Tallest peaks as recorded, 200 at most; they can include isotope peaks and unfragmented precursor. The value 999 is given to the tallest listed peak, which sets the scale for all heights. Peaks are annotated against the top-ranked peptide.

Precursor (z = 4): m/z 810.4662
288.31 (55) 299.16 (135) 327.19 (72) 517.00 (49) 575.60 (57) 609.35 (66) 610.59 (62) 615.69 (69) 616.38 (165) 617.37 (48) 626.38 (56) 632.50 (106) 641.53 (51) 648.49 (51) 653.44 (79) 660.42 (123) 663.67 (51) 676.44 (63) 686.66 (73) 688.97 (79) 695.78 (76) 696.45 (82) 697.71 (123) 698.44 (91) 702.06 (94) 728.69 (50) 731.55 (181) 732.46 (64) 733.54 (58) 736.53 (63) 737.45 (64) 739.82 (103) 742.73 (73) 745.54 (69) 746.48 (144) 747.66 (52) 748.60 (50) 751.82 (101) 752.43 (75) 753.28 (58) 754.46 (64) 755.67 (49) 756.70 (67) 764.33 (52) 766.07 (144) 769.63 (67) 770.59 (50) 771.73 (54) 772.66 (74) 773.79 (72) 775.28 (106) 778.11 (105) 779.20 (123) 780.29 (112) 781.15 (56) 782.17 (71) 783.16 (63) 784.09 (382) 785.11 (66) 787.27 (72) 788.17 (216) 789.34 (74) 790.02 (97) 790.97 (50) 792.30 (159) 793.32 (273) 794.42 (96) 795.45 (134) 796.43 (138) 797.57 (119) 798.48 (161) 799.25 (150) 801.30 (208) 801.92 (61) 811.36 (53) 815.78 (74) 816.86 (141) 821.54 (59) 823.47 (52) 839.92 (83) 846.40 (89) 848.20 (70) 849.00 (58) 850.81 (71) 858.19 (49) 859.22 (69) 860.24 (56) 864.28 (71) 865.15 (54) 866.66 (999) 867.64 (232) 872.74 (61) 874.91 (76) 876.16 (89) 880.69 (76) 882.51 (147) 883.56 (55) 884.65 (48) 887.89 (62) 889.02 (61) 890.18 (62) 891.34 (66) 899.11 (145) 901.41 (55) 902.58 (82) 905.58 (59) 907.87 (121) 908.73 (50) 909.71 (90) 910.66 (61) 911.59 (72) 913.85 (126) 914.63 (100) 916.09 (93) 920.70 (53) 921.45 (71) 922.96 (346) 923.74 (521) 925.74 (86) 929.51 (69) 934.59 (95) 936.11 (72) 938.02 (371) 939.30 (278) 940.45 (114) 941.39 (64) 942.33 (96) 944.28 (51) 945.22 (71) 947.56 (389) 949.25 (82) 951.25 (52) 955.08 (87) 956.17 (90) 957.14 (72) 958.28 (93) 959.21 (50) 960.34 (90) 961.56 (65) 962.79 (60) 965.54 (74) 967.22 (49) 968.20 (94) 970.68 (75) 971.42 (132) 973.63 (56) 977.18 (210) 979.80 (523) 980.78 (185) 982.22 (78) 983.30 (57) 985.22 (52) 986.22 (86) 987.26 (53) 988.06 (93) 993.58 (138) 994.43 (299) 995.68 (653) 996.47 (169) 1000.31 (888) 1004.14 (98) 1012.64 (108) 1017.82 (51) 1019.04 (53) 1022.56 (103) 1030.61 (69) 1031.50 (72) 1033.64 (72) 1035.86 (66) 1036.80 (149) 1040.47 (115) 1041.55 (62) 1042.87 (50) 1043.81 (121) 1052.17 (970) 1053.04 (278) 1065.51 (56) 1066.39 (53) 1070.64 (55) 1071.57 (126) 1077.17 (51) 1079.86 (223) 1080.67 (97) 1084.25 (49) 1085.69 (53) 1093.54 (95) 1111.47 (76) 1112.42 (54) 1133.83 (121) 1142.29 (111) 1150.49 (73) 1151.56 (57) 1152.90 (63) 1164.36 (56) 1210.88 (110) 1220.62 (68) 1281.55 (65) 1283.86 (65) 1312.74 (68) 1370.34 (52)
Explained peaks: 866.66 y15^2, 922.96 y16^2 +L, 979.80 y17^2 +L, 1079.86 y19^2 +SL, 947.56 y25^3, 1000.31 y27^3 +SA, 616.38 b6, 1281.55 b12, 902.58 y7-NH3, 934.59 b18^2 or b9, 617.37 b6 M+1
Leading candidate: LQSATDGFNFSLLLTGAMLLLLLRSFLKR
Chance of being right: 0.98
Competing matches: -
Modified residues: none
Theoretical neutral mass: 3237.8312 Da
Error: +1.4 ppm
Explained intensity: 17%
Cleavages seen: 7 of 28
Measured neutral mass: 3237.836 Da
Order not fixed by the main ion series: L1-Q2, S3-A4, T5-D6, G7-F10, S11-L12, T15-R29

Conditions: The sample analysed here came from Magallana gigas. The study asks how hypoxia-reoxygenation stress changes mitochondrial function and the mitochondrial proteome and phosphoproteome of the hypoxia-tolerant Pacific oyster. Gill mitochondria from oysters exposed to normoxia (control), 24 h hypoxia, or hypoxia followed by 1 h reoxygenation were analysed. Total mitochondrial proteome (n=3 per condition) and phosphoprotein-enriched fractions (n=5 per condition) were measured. Recorded for this sample: material: gill mitochondria; extract: phosphoprotein-enriched mitochondrial proteins. Digest: trypsin. Fragment tolerance: 0.5 m/z.